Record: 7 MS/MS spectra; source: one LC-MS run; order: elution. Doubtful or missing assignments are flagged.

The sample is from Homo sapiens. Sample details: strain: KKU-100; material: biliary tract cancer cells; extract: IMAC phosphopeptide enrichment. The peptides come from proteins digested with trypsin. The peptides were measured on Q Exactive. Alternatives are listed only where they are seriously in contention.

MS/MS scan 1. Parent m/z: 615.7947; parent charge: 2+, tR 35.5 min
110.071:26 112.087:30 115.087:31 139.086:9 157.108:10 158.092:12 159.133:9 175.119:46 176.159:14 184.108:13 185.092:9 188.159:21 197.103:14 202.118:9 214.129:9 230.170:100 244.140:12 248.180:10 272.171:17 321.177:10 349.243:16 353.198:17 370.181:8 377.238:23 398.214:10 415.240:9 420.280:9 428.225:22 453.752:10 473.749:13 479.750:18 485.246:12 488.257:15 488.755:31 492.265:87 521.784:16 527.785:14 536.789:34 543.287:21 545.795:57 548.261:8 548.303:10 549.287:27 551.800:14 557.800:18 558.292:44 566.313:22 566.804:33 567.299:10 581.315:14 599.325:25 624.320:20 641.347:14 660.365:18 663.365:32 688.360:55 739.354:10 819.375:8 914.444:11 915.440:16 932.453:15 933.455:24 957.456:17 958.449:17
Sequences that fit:
* [TMT6plex]-FDGRPSS[Phospho]R (0.98)
Calculated monoisotopic mass: 1229.5757 Da; Matched intensity: 40%
Fragment matches: y1 = 175.12, b1 = 377.24, b2 = 492.27, b3 = 549.29, b4++ = 353.20, y1-H2O = 157.11, y1-NH3 = 158.09, y2-H3PO4 = 244.14, y4-H3PO4 = 428.23, y6-H3PO4 = 641.35, y6-H3PO4++ = 321.18, b4-NH3 = 688.36, b7-H3PO4++ = 479.75, a1 = 349.24, precursor-H3PO4++ = 566.80, internal GRPS = 398.21, imm(R-NH3) = 112.09, tag ion = 230.17

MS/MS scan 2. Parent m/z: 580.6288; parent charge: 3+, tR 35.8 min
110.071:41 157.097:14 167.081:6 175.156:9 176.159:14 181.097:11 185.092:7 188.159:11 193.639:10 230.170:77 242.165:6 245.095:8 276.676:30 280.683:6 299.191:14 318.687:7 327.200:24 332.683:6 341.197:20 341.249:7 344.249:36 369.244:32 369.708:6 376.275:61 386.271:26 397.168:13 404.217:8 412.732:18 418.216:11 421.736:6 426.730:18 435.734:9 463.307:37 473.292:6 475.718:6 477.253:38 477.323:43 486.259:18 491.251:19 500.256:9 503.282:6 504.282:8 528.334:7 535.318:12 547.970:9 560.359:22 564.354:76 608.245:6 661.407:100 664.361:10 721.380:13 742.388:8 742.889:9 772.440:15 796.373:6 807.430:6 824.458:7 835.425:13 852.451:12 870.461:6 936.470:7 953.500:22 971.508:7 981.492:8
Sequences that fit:
* [TMT6plex]-RPS[Phospho]EGNEPSTK[TMT6plex] (0.99)
Calculated monoisotopic mass: 1738.8657 Da; Matched intensity: 50%
Fragment matches: y1 = 376.28, y2 = 477.32, y3 = 564.35, y4 = 661.41, b1 = 386.27, b1++ = 193.64, b2++ = 242.17, b6++ = 475.72, y5-H2O = 772.44, b3-H3PO4++ = 276.68, b4-H3PO4++ = 341.20, b5-H3PO4++ = 369.71, b6-H3PO4 = 852.45, b6-H3PO4++ = 426.73, b7-H3PO4 = 981.49, b7-H3PO4++ = 491.25, precursor-H3PO4+++ = 547.97, internal PS-CO = 157.10, internal PS-H2O = 167.08, internal PS = 185.09, tag ion = 230.17

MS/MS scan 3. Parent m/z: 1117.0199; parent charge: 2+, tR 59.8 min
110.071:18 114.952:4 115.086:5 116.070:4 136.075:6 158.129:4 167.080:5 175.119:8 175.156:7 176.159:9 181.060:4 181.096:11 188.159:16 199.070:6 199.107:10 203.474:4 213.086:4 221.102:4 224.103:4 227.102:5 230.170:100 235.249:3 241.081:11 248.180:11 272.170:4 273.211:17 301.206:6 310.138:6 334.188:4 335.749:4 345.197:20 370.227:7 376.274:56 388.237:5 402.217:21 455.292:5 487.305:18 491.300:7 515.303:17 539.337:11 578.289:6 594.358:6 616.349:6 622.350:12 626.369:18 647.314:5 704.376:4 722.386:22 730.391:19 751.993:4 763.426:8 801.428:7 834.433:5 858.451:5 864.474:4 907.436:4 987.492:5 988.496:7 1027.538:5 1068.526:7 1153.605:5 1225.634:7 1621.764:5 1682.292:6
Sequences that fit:
* [TMT6plex]-DGLTNAGELES[Phospho]DSGSDK[TMT6plex] (0.95)
Calculated monoisotopic mass: 2232.0201 Da; Matched intensity: 47%
Fragment matches: y1 = 376.27, y2 = 491.30, y5 = 722.39, b1 = 345.20, b2 = 402.22, b3 = 515.30, b4 = 616.35, b5 = 730.39, b6 = 801.43, b7 = 858.45, b8 = 987.49, y5-H2O = 704.38, a3 = 487.31, tag ion = 230.17

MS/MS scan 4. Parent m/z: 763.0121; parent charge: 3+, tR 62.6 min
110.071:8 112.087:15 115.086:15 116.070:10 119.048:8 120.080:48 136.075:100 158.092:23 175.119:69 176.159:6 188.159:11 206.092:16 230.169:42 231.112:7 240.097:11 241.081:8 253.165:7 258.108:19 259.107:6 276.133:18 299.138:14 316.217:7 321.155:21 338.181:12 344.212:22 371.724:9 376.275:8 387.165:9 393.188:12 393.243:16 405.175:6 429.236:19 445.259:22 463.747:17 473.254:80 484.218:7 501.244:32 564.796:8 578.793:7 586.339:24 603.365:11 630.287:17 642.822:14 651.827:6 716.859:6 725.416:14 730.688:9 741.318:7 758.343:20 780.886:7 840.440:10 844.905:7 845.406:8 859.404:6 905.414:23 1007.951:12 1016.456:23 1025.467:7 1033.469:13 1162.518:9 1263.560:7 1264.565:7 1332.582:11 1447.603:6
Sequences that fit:
* [TMT6plex]-NELRDS[Phospho]TEQFQEYYR (0.99)
Calculated monoisotopic mass: 2286.0157 Da; Matched intensity: 77%
Fragment matches: y1 = 175.12, y2 = 338.18, y3 = 501.24, y4 = 630.29, y5 = 758.34, y6 = 905.41, y7 = 1033.47, y8 = 1162.52, y9 = 1263.56, b1 = 344.21, b2 = 473.25, b3 = 586.34, b4++ = 371.72, b5++ = 429.24, y1-NH3 = 158.09, y2-NH3 = 321.16, y3-NH3 = 484.22, y5-NH3 = 741.32, y10-H3PO4 = 1332.58, y11-H3PO4 = 1447.60, b4-NH3 = 725.42, b5-NH3 = 840.44, b6-H3PO4++ = 463.75, b8-H3PO4++ = 578.79, b9-H3PO4++ = 642.82, b12-H3PO4++ = 844.91, a1 = 316.22, a2 = 445.26, internal EQ-H2O = 240.10, internal EQ = 258.11, internal QF = 276.13, internal EQF-H2O = 387.17, internal EQF = 405.18, imm(R-NH3) = 112.09, imm(F) = 120.08, imm(Y) = 136.08, tag ion = 230.17, b12-H3PO4++ iso1 = 845.41, y9 iso1 = 1264.57

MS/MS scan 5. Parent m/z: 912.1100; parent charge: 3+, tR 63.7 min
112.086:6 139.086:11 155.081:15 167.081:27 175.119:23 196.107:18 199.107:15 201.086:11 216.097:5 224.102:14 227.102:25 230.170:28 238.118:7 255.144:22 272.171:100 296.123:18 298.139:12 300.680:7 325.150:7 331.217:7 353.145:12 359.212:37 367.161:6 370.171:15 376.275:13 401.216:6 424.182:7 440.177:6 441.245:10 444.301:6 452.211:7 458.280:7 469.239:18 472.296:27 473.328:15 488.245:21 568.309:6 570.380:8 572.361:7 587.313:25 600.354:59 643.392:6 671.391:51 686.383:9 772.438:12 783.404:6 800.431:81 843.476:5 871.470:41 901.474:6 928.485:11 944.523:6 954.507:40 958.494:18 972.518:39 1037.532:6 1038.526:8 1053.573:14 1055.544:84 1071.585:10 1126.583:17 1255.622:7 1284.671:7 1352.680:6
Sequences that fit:
* [TMT6plex]-ELQAEATVSGS[Phospho]PEAPGTNVVSEPR (0.80)
* [TMT6plex]-ELQAEATVS[Phospho]GSPEAPGTNVVSEPR (0.20)
The doubt is over which residue is modified.
Fragment matches (first sequence): y1 = 175.12, y2 = 272.17, y3 = 401.22, y4 = 488.25, y5 = 587.31, y6 = 686.38, y8 = 901.47, y9 = 958.49, y10 = 1055.54, y11 = 1126.58, y12 = 1255.62, y13 = 1352.68, b1 = 359.21, b2 = 472.30, b3 = 600.35, b4 = 671.39, b5 = 800.43, b6 = 871.47, b7 = 972.52, b8 = 1071.59, y2-NH3 = 255.14, y10-H2O = 1037.53, y10-NH3 = 1038.53, b5-NH3 = 783.40, b7-H2O = 954.51, b8-H2O = 1053.57, b11-H3PO4 = 1284.67, a1 = 331.22, a2 = 444.30, a3 = 572.36, a4 = 643.39, a5 = 772.44, a6 = 843.48, a7 = 944.52, internal PG = 155.08, internal PE-CO = 199.11, internal AE = 201.09, internal TN = 216.10, internal PE = 227.10, internal PEA = 298.14, internal PGTN = 370.17, internal PEAPG = 452.21, internal PGTNV = 469.24, internal PGTNVV = 568.31, imm(R-NH3) = 112.09, tag ion = 230.17

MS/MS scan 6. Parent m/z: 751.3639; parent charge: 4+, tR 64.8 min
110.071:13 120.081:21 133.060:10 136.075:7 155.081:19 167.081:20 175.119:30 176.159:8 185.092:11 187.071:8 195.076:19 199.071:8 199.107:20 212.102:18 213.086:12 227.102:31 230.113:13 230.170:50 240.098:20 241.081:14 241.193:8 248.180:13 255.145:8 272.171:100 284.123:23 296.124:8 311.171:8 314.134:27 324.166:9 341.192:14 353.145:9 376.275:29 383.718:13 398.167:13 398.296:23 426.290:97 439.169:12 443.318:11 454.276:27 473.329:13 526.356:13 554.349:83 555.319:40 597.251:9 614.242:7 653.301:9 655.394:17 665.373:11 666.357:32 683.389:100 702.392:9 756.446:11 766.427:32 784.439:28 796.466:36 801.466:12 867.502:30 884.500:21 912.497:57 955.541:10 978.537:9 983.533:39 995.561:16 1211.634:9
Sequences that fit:
* [TMT6plex]-PVQETQAPESPGENSEQALQTLS[Phospho]PR (0.99)
Calculated monoisotopic mass: 3001.4233 Da; Matched intensity: 78%
Fragment matches: y1 = 175.12, y2 = 272.17, y3 = 439.17, y5 = 653.30, b2 = 426.29, b3 = 554.35, b4 = 683.39, b5 = 784.44, b6 = 912.50, b7 = 983.53, y2-NH3 = 255.15, y3-H3PO4 = 341.19, y4-H3PO4 = 454.28, y5-H3PO4 = 555.32, y7-H3PO4 = 796.47, y8-H3PO4 = 867.50, y9-H3PO4 = 995.56, y11-H3PO4 = 1211.63, b5-H2O = 766.43, a2 = 398.30, a3 = 526.36, a4 = 655.39, a5 = 756.45, a6 = 884.50, a7 = 955.54, internal PG = 155.08, internal SP-H2O = 167.08, internal SP = 185.09, internal GE = 187.07, internal PE-CO = 199.11, internal TQ-H2O = 212.10, internal PE = 227.10, internal TQ = 230.11, internal PGE = 284.12, internal PES-H2O = 296.12, internal PES = 314.13, internal PGEN = 398.17, internal PESPGE = 597.25, internal PGENSE = 614.24, tag ion = 230.17

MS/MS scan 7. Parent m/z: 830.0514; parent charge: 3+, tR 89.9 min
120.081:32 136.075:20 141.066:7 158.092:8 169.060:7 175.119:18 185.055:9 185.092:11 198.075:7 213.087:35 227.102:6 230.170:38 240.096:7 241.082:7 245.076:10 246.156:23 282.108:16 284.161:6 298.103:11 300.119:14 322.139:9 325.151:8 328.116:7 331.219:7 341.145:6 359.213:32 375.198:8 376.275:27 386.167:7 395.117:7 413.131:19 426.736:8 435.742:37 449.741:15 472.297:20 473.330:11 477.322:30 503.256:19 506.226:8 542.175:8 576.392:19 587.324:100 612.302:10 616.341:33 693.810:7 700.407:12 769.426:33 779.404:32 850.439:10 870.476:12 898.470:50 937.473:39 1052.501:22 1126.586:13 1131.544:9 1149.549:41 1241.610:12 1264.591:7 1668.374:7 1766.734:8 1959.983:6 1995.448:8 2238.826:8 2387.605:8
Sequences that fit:
* [TMT6plex]-ELDLS[Phospho]ELDDPDSAYLQEAR (0.99)
Calculated monoisotopic mass: 2487.1257 Da; Matched intensity: 63%
Fragment matches: y1 = 175.12, y2 = 246.16, y3 = 375.20, y4 = 503.26, y5 = 616.34, y6 = 779.40, y7 = 850.44, y8 = 937.47, y9 = 1052.50, y10 = 1149.55, b1 = 359.21, b2 = 472.30, b3 = 587.32, b4 = 700.41, y1-NH3 = 158.09, y10-H2O = 1131.54, b5-H3PO4 = 769.43, b6-H3PO4 = 898.47, b8-H3PO4 = 1126.59, b9-H3PO4 = 1241.61, a1 = 331.22, internal DP-CO = 185.09, internal DP = 213.09, internal PDS-H2O = 282.11, internal PDS = 300.12, internal SAY = 322.14, internal DDP = 328.12, imm(Y) = 136.08, tag ion = 230.17